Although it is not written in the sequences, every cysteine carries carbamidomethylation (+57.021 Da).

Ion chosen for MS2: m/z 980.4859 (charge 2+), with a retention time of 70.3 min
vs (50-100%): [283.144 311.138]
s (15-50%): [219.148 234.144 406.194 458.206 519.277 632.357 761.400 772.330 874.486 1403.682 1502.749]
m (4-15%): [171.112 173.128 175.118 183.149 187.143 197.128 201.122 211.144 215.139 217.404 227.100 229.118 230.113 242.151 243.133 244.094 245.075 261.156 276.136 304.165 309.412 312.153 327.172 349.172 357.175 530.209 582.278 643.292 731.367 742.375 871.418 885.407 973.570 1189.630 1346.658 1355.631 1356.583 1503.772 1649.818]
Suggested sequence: FYFVGDEDLLEIIGN(deam)SK [99%]
Elemental formula: C91H134N18O30; Measured neutral mass: 1958.957 Da; Order not fixed by the main ion series: F1-Y2, D6-L9, S16-K17
Peak labels:
| m/z | ion |
|---|---|
| 171.112 | int(IG) |
| 201.122 | int(DL-CO) |
| 215.139 | int(LE-CO) |
| 229.118 | int(DL) |
| 234.144 | y2 |
| 243.133 | int(LE) |
| 245.075 | int(DE) |
| 283.144 | a2 |
| 304.165 | int(FVG) |
| 311.138 | b2 |
| 349.172 | y3 |
| 406.194 | y4 |
| 458.206 | b3 |
| 519.277 | y5 |
| 632.357 | y6 |
| 761.400 | y7 |
| 874.486 | y8 |
| 1346.658 | y12 |
| 1403.682 | y13 |
| 1502.749 | y14 |
| 1649.818 | y15 |

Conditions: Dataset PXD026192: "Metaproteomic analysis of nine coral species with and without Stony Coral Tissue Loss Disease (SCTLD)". Conditions of this sample: organism: Dichocoenia stokesii; material: coral nubbin (tissue with skeleton). Cleavage enzyme: trypsin. Spectrometer: Orbitrap Fusion Lumos.